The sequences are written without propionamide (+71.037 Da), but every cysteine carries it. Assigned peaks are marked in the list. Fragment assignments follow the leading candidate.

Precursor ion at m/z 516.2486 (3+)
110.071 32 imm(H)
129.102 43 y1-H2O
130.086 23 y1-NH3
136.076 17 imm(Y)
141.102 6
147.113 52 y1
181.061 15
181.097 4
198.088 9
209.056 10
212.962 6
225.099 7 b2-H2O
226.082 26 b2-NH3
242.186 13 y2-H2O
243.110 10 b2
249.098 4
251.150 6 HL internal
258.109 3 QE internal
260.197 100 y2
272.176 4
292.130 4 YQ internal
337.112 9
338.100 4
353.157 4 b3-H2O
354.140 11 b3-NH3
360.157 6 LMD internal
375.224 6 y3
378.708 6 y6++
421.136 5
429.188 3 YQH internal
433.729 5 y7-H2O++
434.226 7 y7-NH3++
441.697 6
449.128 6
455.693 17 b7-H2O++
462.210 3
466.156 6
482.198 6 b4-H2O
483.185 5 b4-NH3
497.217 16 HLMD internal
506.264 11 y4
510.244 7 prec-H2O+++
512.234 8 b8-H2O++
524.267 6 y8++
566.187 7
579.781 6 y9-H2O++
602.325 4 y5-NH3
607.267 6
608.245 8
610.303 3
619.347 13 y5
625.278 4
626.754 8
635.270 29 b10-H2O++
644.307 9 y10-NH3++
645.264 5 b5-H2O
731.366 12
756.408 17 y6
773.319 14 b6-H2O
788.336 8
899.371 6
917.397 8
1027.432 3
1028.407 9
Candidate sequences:
#1 QNQEYQHLMDIK: 99%
Modifications: none | Formula: C66H103N19O22S | Calculated monoisotopic mass: 1545.7246 Da | Share of listed intensity explained: 76% | Cleavages seen: 8 of 11 | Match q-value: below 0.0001 | Species: Bos taurus | Residues whose order the peaks leave open: Q1-N2, Q3-E4, Y5-Q6

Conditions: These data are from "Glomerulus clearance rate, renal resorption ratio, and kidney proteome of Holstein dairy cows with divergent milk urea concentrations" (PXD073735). This sample is of Bos taurus origin. Sample conditions: strain: German Holstein; material: kidney cortex and medulla; medium: total mixed ration, 15% crude protein. Digestion enzyme: trypsin. The mass spectrometer used for acquisition was Q Exactive HF.